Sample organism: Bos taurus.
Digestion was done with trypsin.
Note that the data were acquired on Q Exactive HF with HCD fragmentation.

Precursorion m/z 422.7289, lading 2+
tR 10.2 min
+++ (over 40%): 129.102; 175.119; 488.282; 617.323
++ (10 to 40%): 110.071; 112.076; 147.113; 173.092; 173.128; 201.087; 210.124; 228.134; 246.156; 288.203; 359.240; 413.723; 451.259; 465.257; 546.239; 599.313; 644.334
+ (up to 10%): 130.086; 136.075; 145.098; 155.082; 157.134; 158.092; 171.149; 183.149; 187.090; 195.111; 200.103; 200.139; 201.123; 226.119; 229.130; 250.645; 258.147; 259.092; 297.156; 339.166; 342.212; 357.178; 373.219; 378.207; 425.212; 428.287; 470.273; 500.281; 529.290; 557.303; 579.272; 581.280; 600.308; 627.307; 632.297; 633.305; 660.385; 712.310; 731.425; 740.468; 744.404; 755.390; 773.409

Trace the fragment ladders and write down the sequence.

With a charge of 2+, the precursor at m/z 422.7289 amounts to 843.443 Da as a neutral molecule.

y series, read from the C-terminus, starting from water plus a proton (19.018):
y1 175.119: +156.101 = R
y2 246.156: +71.037 = A
y3 359.240: +113.084 = L/I
y4 488.282: +129.042 = E
y5 617.323: +129.041 = E
Delta (MH+ - last y): 227.13 = a gap that fits A + R, or L/I + N, or Q + V (order open)

b series from the N-terminal end, starting value H+ (1.007):
b2 228.134: +227.127 = a gap that fits A + R, or L/I + N, or Q + V (order open)
b3 357.178: +129.044 = E

Partial sequence: [227.127]EELAR. Read L as L or I.

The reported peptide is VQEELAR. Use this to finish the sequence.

VQ weighs 227.127, for the gap of 227.127.
The peptide's calculated mass is 843.445 Da.

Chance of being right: 90%
Next best: DGALELAR (confidence 5%)
Matched peaks under the best match: 158.09 (y1-NH3); 175.12 (y1); 200.14 (a2); 210.12 (b2-H2O); 228.13 (b2); 229.13 (y2-NH3); 246.16 (y2); 259.09 (int EE); 339.17 (b3-H2O); 342.21 (y3-NH3); 357.18 (b3); 359.24 (y3); 413.72 (p-H2O++); 470.27 (y4-H2O); 488.28 (y4); 617.32 (y5)